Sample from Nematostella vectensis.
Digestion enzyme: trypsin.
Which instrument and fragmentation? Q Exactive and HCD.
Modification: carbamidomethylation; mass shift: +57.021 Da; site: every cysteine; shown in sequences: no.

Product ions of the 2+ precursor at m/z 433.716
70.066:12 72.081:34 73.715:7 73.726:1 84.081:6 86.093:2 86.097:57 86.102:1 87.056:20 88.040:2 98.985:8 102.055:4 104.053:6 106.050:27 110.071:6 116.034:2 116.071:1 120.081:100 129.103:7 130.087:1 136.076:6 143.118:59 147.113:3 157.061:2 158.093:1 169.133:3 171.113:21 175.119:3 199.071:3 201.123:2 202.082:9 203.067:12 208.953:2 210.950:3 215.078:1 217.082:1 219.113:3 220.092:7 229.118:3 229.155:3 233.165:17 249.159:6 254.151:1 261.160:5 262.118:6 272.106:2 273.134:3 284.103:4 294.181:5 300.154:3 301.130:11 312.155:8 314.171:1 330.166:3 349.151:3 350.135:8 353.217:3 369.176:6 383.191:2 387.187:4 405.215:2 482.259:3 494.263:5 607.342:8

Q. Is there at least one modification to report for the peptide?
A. No, none to report.

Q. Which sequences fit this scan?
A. AVESLFNS
Confidence: almost certain

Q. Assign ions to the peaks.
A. y1 at 106.050; y2 at 220.092; b2 at 171.113; b3 at 300.154; b4 at 387.187; y1-H2O at 88.040; y2-H2O at 202.082; y2-NH3 at 203.067; y3-H2O at 349.151; y3-NH3 at 350.135; b4-H2O at 369.176; b5-H2O at 482.259; a2 at 143.118; internal-ES-H2O at 199.071; internal-SL at 201.123; internal-ES at 217.082; internal-VE at 229.118; internal-LF-CO at 233.165; internal-LF at 261.160; internal-FN at 262.118; internal-ESL-H2O at 312.155; internal-ESL at 330.166; V immonium at 72.081; L/I immonium at 86.097; N immonium at 87.056; E immonium at 102.055; F immonium at 120.081

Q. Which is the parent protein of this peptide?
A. E2 ubiquitin-conjugating enzyme (NEMVEDRAFT_v1g235155, A7S9Q6), residues 194 to 201.